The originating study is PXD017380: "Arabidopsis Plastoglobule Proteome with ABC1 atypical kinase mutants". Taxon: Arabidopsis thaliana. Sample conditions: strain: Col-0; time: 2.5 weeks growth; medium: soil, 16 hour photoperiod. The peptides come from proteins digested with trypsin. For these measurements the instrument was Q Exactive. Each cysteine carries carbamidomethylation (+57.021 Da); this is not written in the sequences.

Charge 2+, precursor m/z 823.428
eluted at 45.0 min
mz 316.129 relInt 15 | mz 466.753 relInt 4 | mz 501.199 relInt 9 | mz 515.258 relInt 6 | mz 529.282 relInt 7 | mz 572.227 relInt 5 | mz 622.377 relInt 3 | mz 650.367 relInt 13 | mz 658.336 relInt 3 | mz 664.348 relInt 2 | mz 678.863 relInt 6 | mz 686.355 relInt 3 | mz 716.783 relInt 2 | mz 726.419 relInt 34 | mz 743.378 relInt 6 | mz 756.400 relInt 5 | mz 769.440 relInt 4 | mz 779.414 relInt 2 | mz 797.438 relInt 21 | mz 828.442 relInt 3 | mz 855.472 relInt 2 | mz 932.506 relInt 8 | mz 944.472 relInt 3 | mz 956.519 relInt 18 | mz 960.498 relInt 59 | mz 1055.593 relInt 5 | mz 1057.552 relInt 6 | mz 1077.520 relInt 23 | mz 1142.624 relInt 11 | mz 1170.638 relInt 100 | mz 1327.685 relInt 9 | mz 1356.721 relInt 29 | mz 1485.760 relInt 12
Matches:
1. WHRYLVTVTGNDGK [90%]
Molecular formula: C74H112N22O21
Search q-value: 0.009
Neutral mass: 1644.841 Da
Order not shown by the fragments: W1-L5, T9-N11, D12-K14
Matched peaks: b5 at 756.40; b6 at 855.47; b7 at 956.52; b8 at 1055.59; b11 at 1327.69; b11(2+) at 664.35